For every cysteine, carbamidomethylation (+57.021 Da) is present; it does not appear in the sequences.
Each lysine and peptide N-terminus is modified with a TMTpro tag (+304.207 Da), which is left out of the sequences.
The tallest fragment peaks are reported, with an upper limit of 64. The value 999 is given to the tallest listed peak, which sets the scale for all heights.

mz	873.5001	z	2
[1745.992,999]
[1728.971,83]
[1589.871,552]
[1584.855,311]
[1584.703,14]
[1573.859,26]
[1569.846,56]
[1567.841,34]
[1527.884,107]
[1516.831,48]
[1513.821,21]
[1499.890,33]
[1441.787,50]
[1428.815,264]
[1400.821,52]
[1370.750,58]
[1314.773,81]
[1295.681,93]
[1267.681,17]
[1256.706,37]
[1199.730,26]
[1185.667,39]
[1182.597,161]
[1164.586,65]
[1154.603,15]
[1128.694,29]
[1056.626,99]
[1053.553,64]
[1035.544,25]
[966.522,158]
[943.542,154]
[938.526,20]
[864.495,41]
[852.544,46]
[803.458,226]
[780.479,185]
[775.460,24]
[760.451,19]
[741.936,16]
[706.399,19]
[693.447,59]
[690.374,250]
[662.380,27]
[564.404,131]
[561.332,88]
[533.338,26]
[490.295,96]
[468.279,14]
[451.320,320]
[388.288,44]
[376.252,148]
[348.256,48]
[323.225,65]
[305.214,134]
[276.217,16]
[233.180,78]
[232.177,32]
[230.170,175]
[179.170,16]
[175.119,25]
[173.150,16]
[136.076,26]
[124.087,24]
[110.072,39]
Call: ANAELYSEIK (confident, 99%)
Mass error: +0.0 ppm; Share of listed intensity explained: 61%; Backbone bonds with an ion: 9 of 9; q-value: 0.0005; Protein match: Nebulin-related-anchoring protein-like (LOC103055167, A0A9F2RCD1); Residues: 532-541; Organism: Python bivittatus; Order not shown by the fragments: none
Fragment annotation: 136.076: imm Y | 305.214: tag ion | 348.256: a1 | 376.252: b1 | 451.320: y1 | 490.295: b2 | 533.338: a3 | 561.332: b3 | 564.404: y2 | 662.380: a4 | 690.374: b4 | 693.447: y3 | 775.460: a5 | 780.479: y4 | 803.458: b5 | 864.495: parent-H2O^2 | 938.526: a6 | 943.542: y5 | 966.522: b6 | 1035.544: b7-H2O | 1053.553: b7 | 1056.626: y6 | 1154.603: a8 | 1164.586: b8-H2O | 1182.597: b8 | 1185.667: y7 | 1256.706: y8 | 1267.681: a9 | 1295.681: b9 | 1370.750: y9 | 1745.992: parent

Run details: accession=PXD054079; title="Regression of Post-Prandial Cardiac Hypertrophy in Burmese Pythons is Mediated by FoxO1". The biological material was derived from Python bivittatus. Conditions of this sample: material: heart ventricle tissue; mixed: pooled feeding timepoints (TMT multiplex). The protease here was trypsin. MS used: Q Exactive HF-X. Where isotope peaks gave a fragment's charge, it was converted to its singly charged m/z.